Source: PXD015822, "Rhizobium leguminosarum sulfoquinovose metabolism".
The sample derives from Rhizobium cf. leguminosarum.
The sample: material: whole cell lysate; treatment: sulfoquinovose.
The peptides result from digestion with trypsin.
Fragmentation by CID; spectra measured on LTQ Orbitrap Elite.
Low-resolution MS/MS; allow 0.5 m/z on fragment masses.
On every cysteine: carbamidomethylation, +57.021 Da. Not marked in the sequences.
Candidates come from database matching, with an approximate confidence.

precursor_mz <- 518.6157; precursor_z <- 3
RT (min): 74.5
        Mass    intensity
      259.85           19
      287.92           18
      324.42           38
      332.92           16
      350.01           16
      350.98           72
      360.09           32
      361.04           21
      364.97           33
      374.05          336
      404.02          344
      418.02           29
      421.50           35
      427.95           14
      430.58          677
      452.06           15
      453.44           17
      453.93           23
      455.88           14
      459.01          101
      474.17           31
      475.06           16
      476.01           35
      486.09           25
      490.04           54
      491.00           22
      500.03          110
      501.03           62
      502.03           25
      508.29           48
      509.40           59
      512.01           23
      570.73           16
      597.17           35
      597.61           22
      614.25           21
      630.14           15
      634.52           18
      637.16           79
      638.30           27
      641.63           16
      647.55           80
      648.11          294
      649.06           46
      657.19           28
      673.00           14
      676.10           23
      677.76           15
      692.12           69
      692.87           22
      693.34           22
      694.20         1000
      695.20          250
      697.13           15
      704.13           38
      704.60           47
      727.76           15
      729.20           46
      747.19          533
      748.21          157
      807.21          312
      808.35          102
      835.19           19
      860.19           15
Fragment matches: y4 (508.29), y5 (637.16), y6 (694.20), y7 (807.21), y7^2 (404.02), b5 (476.01), b7 (648.11), b8 (747.19), b8^2 (374.05), b9^2 (430.58), b10^2 (459.01), b12^2 (597.17), b13^2 (647.55), b8-H2O (729.20), y5 13C (638.30), b7 13C (649.06), y6 13C (695.20), b8 13C (748.21), y7 13C (808.35)
Candidate sequences:
* HGLPADGVLGEFTLK (confidence 50%)
* HGLPADGVIGEFTLK (confidence 50%)
Mass alone cannot separate the I and L versions.
Measured neutral mass: 1552.825 Da